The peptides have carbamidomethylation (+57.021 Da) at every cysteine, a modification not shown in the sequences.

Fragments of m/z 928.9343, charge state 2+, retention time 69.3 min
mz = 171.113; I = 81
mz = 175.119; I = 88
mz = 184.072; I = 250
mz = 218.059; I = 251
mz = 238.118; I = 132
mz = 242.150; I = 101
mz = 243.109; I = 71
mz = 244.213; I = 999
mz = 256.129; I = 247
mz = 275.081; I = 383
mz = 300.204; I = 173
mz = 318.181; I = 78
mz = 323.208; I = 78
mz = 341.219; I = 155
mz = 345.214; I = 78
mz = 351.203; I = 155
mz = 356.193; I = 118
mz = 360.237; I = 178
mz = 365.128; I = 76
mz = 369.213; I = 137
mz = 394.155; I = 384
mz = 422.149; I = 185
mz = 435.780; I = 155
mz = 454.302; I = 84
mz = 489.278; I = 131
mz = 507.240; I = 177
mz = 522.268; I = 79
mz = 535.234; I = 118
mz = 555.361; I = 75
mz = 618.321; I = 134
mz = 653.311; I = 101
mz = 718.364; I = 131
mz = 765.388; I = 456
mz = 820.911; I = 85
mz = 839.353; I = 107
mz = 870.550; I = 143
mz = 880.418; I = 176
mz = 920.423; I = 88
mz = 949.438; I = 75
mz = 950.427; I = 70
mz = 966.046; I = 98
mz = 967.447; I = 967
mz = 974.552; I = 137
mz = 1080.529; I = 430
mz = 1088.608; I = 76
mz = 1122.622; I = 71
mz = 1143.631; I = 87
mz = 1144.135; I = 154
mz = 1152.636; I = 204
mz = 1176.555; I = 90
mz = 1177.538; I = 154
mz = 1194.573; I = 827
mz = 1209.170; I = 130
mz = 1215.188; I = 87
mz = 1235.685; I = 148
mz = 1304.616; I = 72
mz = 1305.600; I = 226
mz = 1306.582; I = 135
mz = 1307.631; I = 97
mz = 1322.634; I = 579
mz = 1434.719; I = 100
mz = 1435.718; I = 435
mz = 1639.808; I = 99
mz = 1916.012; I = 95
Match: GCGFLQNISDFEEGRK 0.99
Elemental formula: C79H121N23O27S
Share of listed intensity explained: 60%
Bond coverage: 12 of 15
Observed mass: 1855.854 Da
Marked peaks: y3 = 360.237, y4 = 489.278, y5 = 618.321, y6 = 765.388, y7 = 880.418, y8 = 967.447, y9 = 1080.529, y10 = 1194.573, y11 = 1322.634, y12 = 1435.718, y12++ = 718.364, y14 = 1639.808, b2 = 218.059, b3 = 275.081, b4 = 422.149, b5 = 535.234, y8-H2O = 949.438, y8-NH3 = 950.427, y10-H2O = 1176.555, y10-NH3 = 1177.538, y11-H2O = 1304.616, y11-NH3 = 1305.600, y11-NH3++ = 653.311, a4 = 394.155, a5 = 507.240, precursor-NH3++ = 920.423, internal-LQ = 242.150, internal-QN = 243.109, internal-GFL = 318.181, internal-LQN = 356.193, internal-CGF = 365.128

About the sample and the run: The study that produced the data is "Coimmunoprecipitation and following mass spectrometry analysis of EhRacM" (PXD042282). Species of origin: Entamoeba histolytica HM-1:IMSS. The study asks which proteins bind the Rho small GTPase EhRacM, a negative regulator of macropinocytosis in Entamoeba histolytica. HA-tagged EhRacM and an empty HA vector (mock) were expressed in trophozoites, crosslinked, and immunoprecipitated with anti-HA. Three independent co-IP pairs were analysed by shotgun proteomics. Conditions of this sample: strain: HM-1:IMSS; material: trophozoites; genotype: HA-EhRacM overexpression; treatment: DSP crosslinking; medium: BIS medium; extract: anti-HA co-immunoprecipitation eluate. Digestion of the proteins employed trypsin. Data were collected on Orbitrap Fusion Lumos.